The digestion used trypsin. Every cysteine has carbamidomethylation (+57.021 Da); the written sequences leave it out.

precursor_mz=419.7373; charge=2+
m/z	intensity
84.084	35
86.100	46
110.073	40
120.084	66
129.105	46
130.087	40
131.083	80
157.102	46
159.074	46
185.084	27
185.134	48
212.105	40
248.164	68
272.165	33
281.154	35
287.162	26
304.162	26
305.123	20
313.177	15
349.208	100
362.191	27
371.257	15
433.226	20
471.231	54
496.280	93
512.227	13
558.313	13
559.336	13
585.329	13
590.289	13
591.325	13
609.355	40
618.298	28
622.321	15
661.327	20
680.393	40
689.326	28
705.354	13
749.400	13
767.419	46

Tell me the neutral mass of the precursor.
837.460 Da, i.e. (m/z − 1.00728) × 2.

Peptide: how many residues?
Residue count: 8.

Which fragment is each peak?
248.164 y2
349.208 y3
496.280 y4
609.355 y5
680.393 y6
767.419 y7
159.074 b2
591.325 b6
130.087 y1-NH3
212.105 b3-H2O
131.083 a2
120.084 imm F

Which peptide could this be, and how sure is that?
  ASALFTTK (0.99)

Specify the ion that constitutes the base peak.
That peak, m/z 349.208, is y3: the last 3 residues (TTK), charge 1+.

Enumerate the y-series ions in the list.
y2, y3, y4, y5, y6 and y7.

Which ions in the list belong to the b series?
b2 and b6.